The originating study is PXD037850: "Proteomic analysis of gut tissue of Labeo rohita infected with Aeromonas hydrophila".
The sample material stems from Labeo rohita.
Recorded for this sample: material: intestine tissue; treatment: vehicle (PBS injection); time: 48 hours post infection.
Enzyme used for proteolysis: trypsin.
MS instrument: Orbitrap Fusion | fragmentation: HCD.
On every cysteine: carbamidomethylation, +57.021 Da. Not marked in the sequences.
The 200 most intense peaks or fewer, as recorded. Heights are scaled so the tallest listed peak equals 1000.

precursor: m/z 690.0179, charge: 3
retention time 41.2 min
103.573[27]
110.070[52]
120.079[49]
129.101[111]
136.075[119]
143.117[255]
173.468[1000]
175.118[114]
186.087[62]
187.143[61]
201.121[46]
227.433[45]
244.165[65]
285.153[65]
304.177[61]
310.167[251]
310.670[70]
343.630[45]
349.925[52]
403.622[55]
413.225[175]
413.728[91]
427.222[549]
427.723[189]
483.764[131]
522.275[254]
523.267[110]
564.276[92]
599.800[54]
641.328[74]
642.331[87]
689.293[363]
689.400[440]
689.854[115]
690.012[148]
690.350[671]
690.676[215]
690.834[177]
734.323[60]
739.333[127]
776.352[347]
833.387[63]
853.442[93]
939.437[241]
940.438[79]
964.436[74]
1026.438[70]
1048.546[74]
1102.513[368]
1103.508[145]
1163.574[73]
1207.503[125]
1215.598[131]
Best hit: RHEVPPHIYSITDNAYR
Confidence: 99%
PTMs: none
Elemental formula: C92H138N28O27
Backbone bonds with an ion: 8 of 16
Source protein: Myosin-11-like isoform X1 (ROHU_015601, A0A498NNZ3)
Residues: 146-162
Residues the ladder does not order: R1-V4, P6-H7, S10-I11, T12-D13, N14-Y16
Annotated peaks: [(175.118, "y1"), (523.267, "y4"), (739.333, "y6"), (939.437, "y8"), (1102.513, "y9"), (1215.598, "y10"), (522.275, "b4"), (310.167, "b5++"), (853.442, "b7"), (427.222, "b7++"), (483.764, "b8++"), (599.800, "b10-H2O++"), (690.012, "prec+++"), (186.087, "NA internal"), (201.121, "SI internal"), (110.070, "Imm-H"), (136.075, "Imm-Y"), (310.670, "b5++ iso1"), (427.723, "b7++ iso1"), (940.438, "y8 iso1"), (1103.508, "y9 iso1")]